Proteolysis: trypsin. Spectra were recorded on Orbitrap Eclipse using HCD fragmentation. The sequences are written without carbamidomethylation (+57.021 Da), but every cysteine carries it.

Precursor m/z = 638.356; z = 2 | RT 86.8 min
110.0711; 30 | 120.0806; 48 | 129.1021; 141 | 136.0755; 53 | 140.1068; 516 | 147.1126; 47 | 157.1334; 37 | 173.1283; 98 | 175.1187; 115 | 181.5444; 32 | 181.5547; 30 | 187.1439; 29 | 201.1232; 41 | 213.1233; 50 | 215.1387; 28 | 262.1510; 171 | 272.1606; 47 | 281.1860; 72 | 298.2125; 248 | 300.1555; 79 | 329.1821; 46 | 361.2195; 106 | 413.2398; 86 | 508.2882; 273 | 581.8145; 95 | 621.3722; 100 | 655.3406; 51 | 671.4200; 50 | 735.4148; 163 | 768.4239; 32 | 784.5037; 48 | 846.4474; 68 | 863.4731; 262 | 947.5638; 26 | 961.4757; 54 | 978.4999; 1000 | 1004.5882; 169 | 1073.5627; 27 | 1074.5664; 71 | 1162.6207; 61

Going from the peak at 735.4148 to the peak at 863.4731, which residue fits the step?
A difference of 128.0583 is observed; it matches glutamine (Q), residue mass 128.0586.

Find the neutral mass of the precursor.
Evaluating 2 × (m/z − 1.00728) gives 1274.697 Da.

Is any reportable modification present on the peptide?
Yes. To be listed: propionylation on K2.

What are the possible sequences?
* LK[+56.0262]DQNIFVSR	fairly high, 90%

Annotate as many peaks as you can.
y1 at 175.12, y2 at 262.15, y3 at 361.22, y4 at 508.29, y5 at 621.37, y6 at 735.41, y7 at 863.47, y8 at 978.50, y9 at 1162.62, y9++ at 581.81, b2 at 298.21, b3 at 413.24, b5 at 655.34, b6 at 768.42, y7-NH3 at 846.45, y8-NH3 at 961.48, b2-NH3 at 281.19, int. K[+56.0262]D-CO at 272.16, int. K[+56.0262]D at 300.16, immonium F at 120.08

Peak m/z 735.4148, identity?
m/z 735.4148 is assigned as y6, that is, the last 6 residues (NIFVSR), charge 1+.

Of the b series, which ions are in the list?
b2, b3, b5 and b6.

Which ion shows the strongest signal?
That peak, m/z 978.4999, is y8: the last 8 residues (DQNIFVSR), charge 1+.